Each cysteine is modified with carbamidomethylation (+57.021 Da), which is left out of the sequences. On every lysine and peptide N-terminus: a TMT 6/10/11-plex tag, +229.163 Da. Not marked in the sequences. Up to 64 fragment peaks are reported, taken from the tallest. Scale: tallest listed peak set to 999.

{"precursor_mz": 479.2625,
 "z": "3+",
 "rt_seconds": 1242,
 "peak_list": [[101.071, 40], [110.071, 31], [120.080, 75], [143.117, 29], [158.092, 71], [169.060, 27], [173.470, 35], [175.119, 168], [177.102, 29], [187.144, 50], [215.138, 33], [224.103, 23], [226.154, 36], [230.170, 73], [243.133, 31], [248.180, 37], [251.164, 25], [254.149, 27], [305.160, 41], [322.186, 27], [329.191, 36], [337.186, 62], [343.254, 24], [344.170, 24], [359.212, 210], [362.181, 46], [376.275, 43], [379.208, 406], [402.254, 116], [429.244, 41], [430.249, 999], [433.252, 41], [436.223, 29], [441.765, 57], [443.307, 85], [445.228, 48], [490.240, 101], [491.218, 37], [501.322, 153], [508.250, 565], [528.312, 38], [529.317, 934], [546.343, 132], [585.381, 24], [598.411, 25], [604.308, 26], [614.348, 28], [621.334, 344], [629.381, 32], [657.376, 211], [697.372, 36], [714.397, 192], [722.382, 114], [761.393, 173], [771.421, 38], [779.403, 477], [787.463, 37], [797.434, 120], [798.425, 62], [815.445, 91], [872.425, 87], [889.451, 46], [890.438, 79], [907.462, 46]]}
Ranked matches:
  EAVQGTLEGFR (confidence 99%)
Modified residues: only the fixed ones; Chemical formula: C60[13C]4H103N16[15N]O20; Error: -0.9 ppm; Bonds covered: 10 of 10; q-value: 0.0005; Protein: enoyl-[acyl-carrier-protein] reductase (CTHT_0013250, G0S1D9); Protein's organism: Chaetomium thermophilum; Residues whose order the peaks leave open: none
Identified fragments: 101.071 [immonium Q], 120.080 [immonium F], 158.092 [y1-NH3], 175.119 [y1], 187.144 [int(TL-CO)], 215.138 [int(TL)], 230.170 [cleaved tag], 243.133 [int(LE)], 305.160 [y2-NH3], 322.186 [y2], 359.212 [b1], 362.181 [y3-NH3], 379.208 [y3], 402.254 [a2], 430.249 [b2], 445.228 [y8-H2O++], 490.240 [y4-H2O], 501.322 [a3], 508.250 [y4], 529.317 [b3], 604.308 [y5-NH3], 621.334 [y5], 629.381 [a4], 657.376 [b4], 697.372 [b5-NH3], 714.397 [b5], 722.382 [y6], 761.393 [y7-H2O], 779.403 [y7], 797.434 [b6-H2O], 798.425 [b6-NH3], 815.445 [b6], 889.451 [y8-H2O], 890.438 [y8-NH3], 907.462 [y8]

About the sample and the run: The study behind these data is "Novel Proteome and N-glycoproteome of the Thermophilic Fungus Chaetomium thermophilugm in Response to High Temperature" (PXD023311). The sample was prepared from Thermochaetoides thermophila. Conditions of this sample: strain: CGMCC 3.17990; material: mycelium; medium: CCM medium; time: 3 days growth; temperature: 30, 50 and 55 °C mixed in one TMT set; fraction: 16. The digestion used trypsin. How were the spectra acquired? On Q Exactive Plus, using HCD.